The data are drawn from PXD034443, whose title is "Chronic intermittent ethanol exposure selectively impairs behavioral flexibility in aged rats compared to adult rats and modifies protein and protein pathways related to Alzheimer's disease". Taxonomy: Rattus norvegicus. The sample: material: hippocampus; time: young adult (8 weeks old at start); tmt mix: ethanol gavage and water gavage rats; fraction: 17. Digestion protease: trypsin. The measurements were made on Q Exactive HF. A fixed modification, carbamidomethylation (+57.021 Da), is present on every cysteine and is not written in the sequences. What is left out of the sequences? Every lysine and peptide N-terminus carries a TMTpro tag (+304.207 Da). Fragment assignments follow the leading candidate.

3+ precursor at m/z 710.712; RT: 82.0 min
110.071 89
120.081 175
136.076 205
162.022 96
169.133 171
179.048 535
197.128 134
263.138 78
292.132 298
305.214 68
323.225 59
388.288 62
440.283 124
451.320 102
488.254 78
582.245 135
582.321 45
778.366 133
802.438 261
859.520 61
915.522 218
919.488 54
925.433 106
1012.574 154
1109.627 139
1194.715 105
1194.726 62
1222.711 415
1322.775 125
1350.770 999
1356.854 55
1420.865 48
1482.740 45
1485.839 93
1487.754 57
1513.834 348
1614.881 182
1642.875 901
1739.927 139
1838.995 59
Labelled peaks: Y immonium = 136.076 | PV-CO internal = 169.133 | y1 = 179.048 | PV internal = 197.128 | y2 = 292.132 | intact tag = 305.214 | y4 = 488.254 | b4 = 802.438 | b5 = 915.522 | b6 = 1012.574 | b7 = 1109.627 | a8 = 1194.715 | b8 = 1222.711 | a9 = 1322.775 | b9 = 1350.770 | a10 = 1485.839 | b10 = 1513.834 | a11 = 1614.881 | b11 = 1642.875 | b12 = 1739.927 | b13 = 1838.995
Putative peptide: ERPDLPPIQYEPVLC
Confidence: confident
Modifications: only the fixed ones
Elemental formula: C90[13C]7H153N21[15N]2O28S
Calculated monoisotopic mass: 2129.1152 Da
Matched intensity: 78%
Backbone bonds with an ion: 11 of 14
Protein: Protein transport protein SEC23 (Sec23a, F7F6X6)
Location: 47-61
Species: Rattus norvegicus
Stretches of unproven order: E1-D4